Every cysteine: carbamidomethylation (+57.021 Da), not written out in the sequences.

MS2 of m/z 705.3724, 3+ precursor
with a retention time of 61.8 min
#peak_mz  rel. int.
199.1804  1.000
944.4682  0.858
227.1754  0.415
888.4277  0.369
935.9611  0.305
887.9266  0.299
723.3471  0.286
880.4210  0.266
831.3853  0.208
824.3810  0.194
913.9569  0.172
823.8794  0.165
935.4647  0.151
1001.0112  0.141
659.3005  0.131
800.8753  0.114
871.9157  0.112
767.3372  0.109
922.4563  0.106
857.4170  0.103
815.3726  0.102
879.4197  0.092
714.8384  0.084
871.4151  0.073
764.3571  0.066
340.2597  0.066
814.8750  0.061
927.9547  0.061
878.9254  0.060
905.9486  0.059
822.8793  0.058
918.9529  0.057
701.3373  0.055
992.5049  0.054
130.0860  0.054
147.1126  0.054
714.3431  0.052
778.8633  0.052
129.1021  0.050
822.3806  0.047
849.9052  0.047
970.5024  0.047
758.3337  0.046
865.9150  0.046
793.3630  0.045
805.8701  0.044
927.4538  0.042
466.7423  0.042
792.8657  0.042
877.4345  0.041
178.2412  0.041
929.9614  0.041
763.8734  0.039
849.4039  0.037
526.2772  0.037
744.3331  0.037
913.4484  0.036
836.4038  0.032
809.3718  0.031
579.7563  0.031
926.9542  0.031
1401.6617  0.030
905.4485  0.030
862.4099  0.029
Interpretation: unknown

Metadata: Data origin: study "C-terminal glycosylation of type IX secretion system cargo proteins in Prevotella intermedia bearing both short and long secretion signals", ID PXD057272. The material is from Prevotella intermedia ATCC 25611 = DSM 20706. Sample conditions: strain: ATCC 25611; medium: brain-heart infusion and tryptic soy broth with hemin, vitamin K and cysteine; time: 24 h growth. Digestion enzyme: trypsin. Mass spectrometer: Orbitrap Fusion Lumos.